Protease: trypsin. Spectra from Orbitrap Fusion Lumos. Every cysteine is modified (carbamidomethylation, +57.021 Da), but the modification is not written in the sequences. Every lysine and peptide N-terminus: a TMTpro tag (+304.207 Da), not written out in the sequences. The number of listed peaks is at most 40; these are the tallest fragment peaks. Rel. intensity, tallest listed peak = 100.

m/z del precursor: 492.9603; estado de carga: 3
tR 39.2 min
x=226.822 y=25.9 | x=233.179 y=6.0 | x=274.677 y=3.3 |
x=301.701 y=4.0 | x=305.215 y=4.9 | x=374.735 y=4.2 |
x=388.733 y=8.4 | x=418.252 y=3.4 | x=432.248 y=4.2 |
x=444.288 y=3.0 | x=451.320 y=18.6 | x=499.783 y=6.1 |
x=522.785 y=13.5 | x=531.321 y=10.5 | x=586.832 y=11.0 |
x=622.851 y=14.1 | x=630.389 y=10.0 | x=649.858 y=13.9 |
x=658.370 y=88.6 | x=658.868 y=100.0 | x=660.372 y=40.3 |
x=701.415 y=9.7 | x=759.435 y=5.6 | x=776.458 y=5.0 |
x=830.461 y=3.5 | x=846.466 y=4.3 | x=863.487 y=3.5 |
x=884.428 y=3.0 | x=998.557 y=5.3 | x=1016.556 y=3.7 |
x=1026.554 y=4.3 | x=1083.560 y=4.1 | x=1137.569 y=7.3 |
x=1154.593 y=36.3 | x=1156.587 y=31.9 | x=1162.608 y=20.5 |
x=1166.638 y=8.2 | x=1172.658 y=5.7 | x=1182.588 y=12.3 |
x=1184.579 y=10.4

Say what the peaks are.
ion	m/z
y1 +K	451.320
y3 +SY	701.415
y4 +E	830.461
y6 +SV	1016.556
b2²⁺ +RS	274.677
b4 +VE	776.458
b4²⁺	388.733
b5 +S	863.487
b5²⁺	432.248
b6 +Y	1026.554
b2-NH3	531.321
b3-NH3	630.389
b4-NH3	759.435
b5-NH3	846.466
a6	998.557
tag ion	305.215

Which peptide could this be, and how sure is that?
RSVESYK
Assignment confidence: 99%

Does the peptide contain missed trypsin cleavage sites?
Missed sites: 1, after R1.

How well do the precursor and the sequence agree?
The error is -0.2 ppm, given a calculated m/z of 492.9604.

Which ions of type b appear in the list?
b2, b4, b5 and b6.

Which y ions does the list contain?
y1, y3, y4 and y6.